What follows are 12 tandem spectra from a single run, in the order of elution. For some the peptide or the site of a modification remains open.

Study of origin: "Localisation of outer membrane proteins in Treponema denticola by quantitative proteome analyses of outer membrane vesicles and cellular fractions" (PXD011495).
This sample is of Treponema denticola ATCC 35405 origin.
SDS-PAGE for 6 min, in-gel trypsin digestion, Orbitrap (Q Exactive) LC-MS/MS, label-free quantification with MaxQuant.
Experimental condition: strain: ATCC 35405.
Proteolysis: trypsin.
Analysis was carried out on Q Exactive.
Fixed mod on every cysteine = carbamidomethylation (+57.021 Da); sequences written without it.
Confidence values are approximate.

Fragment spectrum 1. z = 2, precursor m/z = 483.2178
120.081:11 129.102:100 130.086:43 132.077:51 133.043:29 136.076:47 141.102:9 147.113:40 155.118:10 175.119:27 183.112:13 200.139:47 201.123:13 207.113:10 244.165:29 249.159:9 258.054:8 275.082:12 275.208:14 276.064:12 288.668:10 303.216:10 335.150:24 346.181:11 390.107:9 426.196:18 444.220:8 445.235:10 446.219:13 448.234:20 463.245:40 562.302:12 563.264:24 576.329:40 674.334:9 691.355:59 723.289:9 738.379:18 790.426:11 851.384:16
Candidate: NCDICRK
Confidence in the match: 99%
Mods: only the fixed ones; Error: -0.9 ppm; Cleavages seen: 6 of 6; Neutral mass: 964.421 Da; Cleavage: one end was not made by the enzyme
Peak annotations:
129.102: y1-H2O+
130.086: y1-NH3+
133.043: imm(C(cam))
147.113: y1+
258.054: b2-NH3+
275.082: b2+
288.668: y4++
303.216: y2+
346.181: y5++
390.107: b3+
426.196: y6++
445.235: y3-H2O+
446.219: y3-NH3+
463.245: y3+
576.329: y4+
674.334: y5-NH3+
691.355: y5+
851.384: y6+

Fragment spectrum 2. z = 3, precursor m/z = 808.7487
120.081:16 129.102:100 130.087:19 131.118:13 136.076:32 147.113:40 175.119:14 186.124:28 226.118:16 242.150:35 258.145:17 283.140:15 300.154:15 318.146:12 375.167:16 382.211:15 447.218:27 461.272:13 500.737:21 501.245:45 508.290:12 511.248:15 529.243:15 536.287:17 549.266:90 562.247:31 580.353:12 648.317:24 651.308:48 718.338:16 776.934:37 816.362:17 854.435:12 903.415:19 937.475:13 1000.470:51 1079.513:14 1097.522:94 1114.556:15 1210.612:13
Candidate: GKPQGVETGM[+15.9949]LVLPPGQGVN[+0.9840]GNEK via the M+1 peak
Confidence in the match: 65%
Alternatives: anything else (prob. 35%)
Neutral mass: 2423.224 Da (M+1 peak)
Peak annotations:
129.102: y1-H2O+
130.087: y1-NH3+
147.113: y1+
186.124: b2+
226.118: b5-NH3++
258.145: y2-H2O+
283.140: int(PQG)
318.146: int(GM[+15.9949]L)
382.211: int(PQGV)
447.218: y4+
500.737: y10++
501.245: b10++
511.248: int(PQGVE)
536.287: int(PPGQGV)
549.266: y11++
562.247: y5+
718.338: y7+
854.435: b9+
903.415: y9+
937.475: b10-CH4SO+
1000.470: y10+
1079.513: y11-H2O+
1097.522: y11+
1114.556: b11+
1210.612: y12+

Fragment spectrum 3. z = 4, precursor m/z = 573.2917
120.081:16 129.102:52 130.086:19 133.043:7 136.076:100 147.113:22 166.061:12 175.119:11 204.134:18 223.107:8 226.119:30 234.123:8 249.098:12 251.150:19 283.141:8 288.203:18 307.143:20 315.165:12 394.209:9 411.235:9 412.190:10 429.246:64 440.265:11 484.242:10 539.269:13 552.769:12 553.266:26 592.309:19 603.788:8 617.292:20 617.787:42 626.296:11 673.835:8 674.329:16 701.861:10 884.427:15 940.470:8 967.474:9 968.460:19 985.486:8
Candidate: QHTDRFTVHELYAVYPQGK via the M+1 peak
Confidence in the match: 90%
Mods: none; Cleavages seen: 6 of 18; Neutral mass: 2289.138 Da (M+1 peak)
Peak annotations:
120.081: imm(F)
129.102: y1-H2O+
130.086: y1-NH3+
136.076: imm(Y)
147.113: y1+
204.134: y2+
226.119: int(PQ)
249.098: b2-NH3+
283.141: int(PQG)
315.165: y3-NH3+
411.235: y4-H2O+
429.246: y4+
484.242: b8-H2O++
552.769: b9-H2O++
553.266: b9-NH3++
592.309: y5+
617.292: b10-H2O++
617.787: b10-NH3++
626.296: b10++
673.835: b11-H2O++
674.329: b11-NH3++
967.474: b8-H2O+
968.460: b8-NH3+
985.486: b8+

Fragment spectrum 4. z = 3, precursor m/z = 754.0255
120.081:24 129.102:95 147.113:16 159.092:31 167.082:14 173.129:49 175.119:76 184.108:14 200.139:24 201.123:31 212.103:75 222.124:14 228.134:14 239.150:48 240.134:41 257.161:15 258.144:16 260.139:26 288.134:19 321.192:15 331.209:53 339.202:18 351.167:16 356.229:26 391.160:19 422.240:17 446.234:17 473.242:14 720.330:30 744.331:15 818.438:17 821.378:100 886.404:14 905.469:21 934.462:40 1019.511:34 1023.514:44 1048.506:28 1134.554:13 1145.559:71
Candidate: AKEWNDAATQPNITN[-17.0265]GYIDR
Confidence in the match: 35%
Alternatives: anything else (prob. 65%)
Neutral mass: 2259.055 Da
Peak annotations:
159.092: imm(W)
175.119: y1+
200.139: b2+
720.330: y6+
744.331: b6+
821.378: y7+
886.404: b8+
934.462: y8+
1048.506: y9+
1145.559: y10+

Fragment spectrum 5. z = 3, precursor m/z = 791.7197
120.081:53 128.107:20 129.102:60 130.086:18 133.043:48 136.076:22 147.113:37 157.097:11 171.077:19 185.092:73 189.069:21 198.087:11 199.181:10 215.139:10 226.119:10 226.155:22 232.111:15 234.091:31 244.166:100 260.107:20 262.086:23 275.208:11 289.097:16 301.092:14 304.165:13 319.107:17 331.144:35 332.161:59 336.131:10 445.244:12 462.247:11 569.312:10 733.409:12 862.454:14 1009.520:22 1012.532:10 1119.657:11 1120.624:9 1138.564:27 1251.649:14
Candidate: CTGCAVCVALCPQHVLTTVPK via the M+2 peak
Confidence in the match: 85%
Alternatives: anything else (prob. 15%)
Mods: only the fixed ones; Cleavages seen: 5 of 20; Neutral mass: 2372.137 Da (M+2 peak)
Peak annotations:
129.102: y1-H2O+
130.086: y1-NH3+
133.043: a1+
147.113: y1+
226.155: y2-H2O+
234.091: a2+
244.166: y2+
262.086: b2+
289.097: int(GCA)
319.107: b3+
331.144: int(CAV)
462.247: int(PQHV)
1119.657: y10+

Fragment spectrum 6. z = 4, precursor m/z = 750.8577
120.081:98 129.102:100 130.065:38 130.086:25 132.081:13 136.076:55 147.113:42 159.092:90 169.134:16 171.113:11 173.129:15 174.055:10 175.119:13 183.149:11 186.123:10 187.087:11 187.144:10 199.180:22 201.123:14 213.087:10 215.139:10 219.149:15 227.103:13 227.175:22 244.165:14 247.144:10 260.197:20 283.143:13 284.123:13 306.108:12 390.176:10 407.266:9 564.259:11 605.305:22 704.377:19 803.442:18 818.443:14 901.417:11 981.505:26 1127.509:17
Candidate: SKGFNAVVWSSLDDSCHQPNEYAFIK via the M+1 peak
Confidence in the match: 90%
Mods: only the fixed ones; Cleavages seen: 7 of 25; Neutral mass: 2999.402 Da (M+1 peak)
Peak annotations:
120.081: imm(F)
129.102: y1-H2O+
130.086: y1-NH3+
136.076: imm(Y)
147.113: y1+
159.092: imm(W)
171.113: int(AV)
173.129: int(SL-CO)
186.123: int(KG)
201.123: int(SL)
260.197: y2+
390.176: int(GFNA)
407.266: y3+
605.305: b6+
704.377: b7+
803.442: b8+
981.505: y8+

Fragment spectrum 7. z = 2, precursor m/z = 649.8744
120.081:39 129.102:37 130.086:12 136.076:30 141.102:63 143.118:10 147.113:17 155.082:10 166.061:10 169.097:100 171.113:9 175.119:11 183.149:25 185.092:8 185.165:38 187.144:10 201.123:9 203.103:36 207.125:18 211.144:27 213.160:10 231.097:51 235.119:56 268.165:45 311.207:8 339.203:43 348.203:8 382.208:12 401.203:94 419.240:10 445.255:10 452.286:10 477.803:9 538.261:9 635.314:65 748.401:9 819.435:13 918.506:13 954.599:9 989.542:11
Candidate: IVPAVAIPHPLGD
Confidence in the match: 99%
Mods: none; Error: -4.0 ppm; Cleavages seen: 8 of 12; Neutral mass: 1297.734 Da; Cleavage: one end was not made by the enzyme
Peak annotations:
185.165: a2+
213.160: b2+
268.165: int(VPA)
339.203: int(PAVA)
348.203: int(IPH)
401.203: y4+
419.240: int(AIPH)
445.255: int(IPHP)
452.286: int(PAVAI)
538.261: y5+
635.314: y6+
748.401: y7+
819.435: y8+
918.506: y9+
989.542: y10+

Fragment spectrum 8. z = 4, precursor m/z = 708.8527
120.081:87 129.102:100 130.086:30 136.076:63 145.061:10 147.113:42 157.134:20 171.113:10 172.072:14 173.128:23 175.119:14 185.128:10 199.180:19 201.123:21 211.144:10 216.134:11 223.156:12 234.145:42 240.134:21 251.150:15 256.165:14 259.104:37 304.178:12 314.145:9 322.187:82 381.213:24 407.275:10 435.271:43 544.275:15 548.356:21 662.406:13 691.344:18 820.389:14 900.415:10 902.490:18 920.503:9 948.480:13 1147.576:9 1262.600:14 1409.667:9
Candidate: ALHIINNGSISGNMFDAQKEFYFSK via the M+1 peak
Confidence in the match: 98%
Mods: none; Cleavages seen: 16 of 24; Neutral mass: 2831.382 Da (M+1 peak)
Peak annotations:
120.081: imm(F)
129.102: y1-H2O+
130.086: y1-NH3+
136.076: imm(Y)
145.061: int(GS)
147.113: y1+
157.134: a2+
172.072: int(NG)
173.128: int(SI-CO)
185.128: b2+
201.123: int(SI)
216.134: y2-H2O+
223.156: int(LH-CO)
234.145: y2+
251.150: int(LH)
259.104: int(NGS)
304.178: b3-H2O+
322.187: b3+
381.213: y3+
407.275: a4+
435.271: b4+
544.275: y4+
548.356: b5+
662.406: b6+
691.344: y5+
820.389: y6+
902.490: b9-H2O+
920.503: b9+
948.480: y7+
1147.576: y9+
1262.600: y10+
1409.667: y11+

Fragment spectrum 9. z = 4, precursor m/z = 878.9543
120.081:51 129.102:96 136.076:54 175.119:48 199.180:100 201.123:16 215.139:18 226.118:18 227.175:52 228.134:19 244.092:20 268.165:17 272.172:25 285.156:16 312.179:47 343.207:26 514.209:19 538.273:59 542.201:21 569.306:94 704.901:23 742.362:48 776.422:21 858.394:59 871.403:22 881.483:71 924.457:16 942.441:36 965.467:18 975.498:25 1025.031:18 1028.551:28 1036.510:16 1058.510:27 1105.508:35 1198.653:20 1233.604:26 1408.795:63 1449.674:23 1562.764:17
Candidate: KYLEELTEDQTLVMESGHPLGLFPSKPEAPR via the M+1 peak
Confidence in the match: 90%
Mods: none; Cleavages seen: 12 of 30; Neutral mass: 3511.788 Da (M+1 peak)
Peak annotations:
120.081: imm(F)
136.076: imm(Y)
175.119: y1+
215.139: int(LT)
244.092: int(DQ)
268.165: int(PLG)
272.172: y2+
285.156: y5++
343.207: y3+
569.306: y5+
704.901: y13++
776.422: b6+
881.483: y8+
975.498: y18++
1025.031: y19++
1028.551: y9+
1036.510: y28+++
1198.653: y11+
1233.604: b22-H2O++
1408.795: y13+

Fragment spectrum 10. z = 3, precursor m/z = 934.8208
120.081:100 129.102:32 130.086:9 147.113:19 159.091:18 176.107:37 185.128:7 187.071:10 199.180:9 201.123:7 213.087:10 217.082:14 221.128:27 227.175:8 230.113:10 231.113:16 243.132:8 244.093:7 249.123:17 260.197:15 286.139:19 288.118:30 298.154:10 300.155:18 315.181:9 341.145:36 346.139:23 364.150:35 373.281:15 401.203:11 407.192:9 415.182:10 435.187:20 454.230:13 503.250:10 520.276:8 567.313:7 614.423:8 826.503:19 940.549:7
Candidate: FTDALLGDIEWKNEDINPDQILLK via the M+2 peak
Confidence in the match: 90%
Mods: none; Cleavages seen: 9 of 23; Neutral mass: 2801.441 Da (M+2 peak)
Peak annotations:
120.081: imm(F)
129.102: y1-H2O+
130.086: y1-NH3+
147.113: y1+
159.091: imm(W)
185.128: int(AL)
187.071: int(DA)
199.180: int(LL-CO)
213.087: int(PD)
217.082: int(TD)
221.128: a2+
227.175: int(LL)
231.113: b2-H2O+
243.132: int(IE)
244.093: int(NE)
249.123: b2+
260.197: y2+
286.139: int(LGD)
288.118: int(TDA)
300.155: int(DAL)
315.181: int(WK)
341.145: int(PDQ)
346.139: b3-H2O+
364.150: b3+
373.281: y3+
401.203: int(TDAL)
407.192: a4+
415.182: int(GDIE)
435.187: b4+
454.230: int(PDQI)
567.313: int(PDQIL)
614.423: y5+
826.503: y7+
940.549: y8+

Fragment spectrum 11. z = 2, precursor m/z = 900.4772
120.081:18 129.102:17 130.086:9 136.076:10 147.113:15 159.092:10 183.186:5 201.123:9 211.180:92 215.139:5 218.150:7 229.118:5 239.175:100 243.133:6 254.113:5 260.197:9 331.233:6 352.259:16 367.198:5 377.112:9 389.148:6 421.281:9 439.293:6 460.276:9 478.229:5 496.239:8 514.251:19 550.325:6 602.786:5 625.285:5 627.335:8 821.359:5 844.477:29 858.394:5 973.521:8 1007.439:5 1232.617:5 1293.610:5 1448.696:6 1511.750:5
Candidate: [+26.0157]-VLISECVEPSSIEIAK
Confidence in the match: 85%
Alternatives: anything else (prob. 15%)
Mods: an acetaldehyde adduct on the N-terminus; Error: +0.7 ppm; Cleavages seen: 10 of 15; Neutral mass: 1798.940 Da
Peak annotations:
129.102: y1-H2O+
130.086: y1-NH3+
147.113: y1+
201.123: y2-NH3+
211.180: a2+
215.139: int(IE-CO)
218.150: y2+
229.118: int(VE)
239.175: b2+
243.133: int(IE)
331.233: y3+
352.259: b3+
377.112: int(SEC)
389.148: int(ECV)
421.281: b4-H2O+
439.293: b4+
460.276: y4+
514.251: int(PSSIE)
550.325: b5-H2O+
627.335: int(PSSIEI)
844.477: y8+
973.521: y9+
1232.617: y11+
1448.696: y13+

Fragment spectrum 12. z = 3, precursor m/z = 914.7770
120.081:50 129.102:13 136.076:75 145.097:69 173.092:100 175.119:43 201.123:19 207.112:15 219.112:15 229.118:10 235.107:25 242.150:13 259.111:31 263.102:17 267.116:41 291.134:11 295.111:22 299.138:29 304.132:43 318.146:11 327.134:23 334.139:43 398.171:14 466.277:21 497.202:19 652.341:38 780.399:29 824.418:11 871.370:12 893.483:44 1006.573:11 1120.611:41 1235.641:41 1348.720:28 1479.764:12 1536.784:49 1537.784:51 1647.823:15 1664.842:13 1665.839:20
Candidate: TAMYYAFDIQGMIDNILQGEYKR via the M+2 peak
Confidence in the match: 99%
Mods: none; Cleavages seen: 14 of 22; Neutral mass: 2741.309 Da (M+2 peak)
Peak annotations:
120.081: imm(F)
136.076: imm(Y)
145.097: a2+
173.092: b2+
175.119: y1+
201.123: int(DI-CO)
207.112: int(YA-CO)
219.112: int(AF)
229.118: int(DI)
235.107: int(YA)
242.150: int(IQ)
263.102: int(FD)
267.116: int(MY-CO)
295.111: int(MY)
299.138: int(YY-CO)
304.132: b3+
327.134: int(YY)
334.139: int(AFD)
398.171: int(YYA)
466.277: y3+
497.202: int(YAFD)
652.341: y5+
780.399: y6+
824.418: y14-NH3++
893.483: y7+
1006.573: y8+
1120.611: y9+
1235.641: y10+
1348.720: y11+
1479.764: y12+
1536.784: y13+
1537.784: y13+ iso1
1647.823: y14-NH3+
1664.842: y14+
1665.839: y14+ iso1